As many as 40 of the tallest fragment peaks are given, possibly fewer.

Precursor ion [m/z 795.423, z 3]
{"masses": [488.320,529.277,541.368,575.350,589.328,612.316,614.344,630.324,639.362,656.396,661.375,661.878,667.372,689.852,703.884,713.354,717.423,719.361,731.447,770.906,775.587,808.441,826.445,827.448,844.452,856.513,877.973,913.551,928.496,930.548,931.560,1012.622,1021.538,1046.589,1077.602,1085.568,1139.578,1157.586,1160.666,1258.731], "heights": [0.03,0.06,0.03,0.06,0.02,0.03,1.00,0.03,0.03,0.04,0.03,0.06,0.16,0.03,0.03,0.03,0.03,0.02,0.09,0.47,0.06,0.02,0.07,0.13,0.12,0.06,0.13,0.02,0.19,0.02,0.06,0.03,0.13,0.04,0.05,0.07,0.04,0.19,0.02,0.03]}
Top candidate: ITGAWTTLPTDPRENTASIALR (90%)
PTMs: none | Elemental formula: C104H170N30O34 | Bonds covered: 8 of 21
Matched peaks: b(5) (529.277), b(6)-H2O (612.316), y(11)^2 (614.344), b(6) (630.324), b(7)-H2O (713.354), y(7) (731.447), y(14)^2 (770.906), b(8)-H2O (826.445), y(15)^2 (827.448), b(8) (844.452), y(16)^2 (877.973), y(17)^2 (928.496), y(18)^2 (1021.538), y(20)^2 (1085.568), b(11)-H2O (1139.578), b(11) (1157.586)

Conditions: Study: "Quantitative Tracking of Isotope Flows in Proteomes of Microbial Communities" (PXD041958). Cleaved with trypsin. Acquired on LTQ Orbitrap Velos with CID.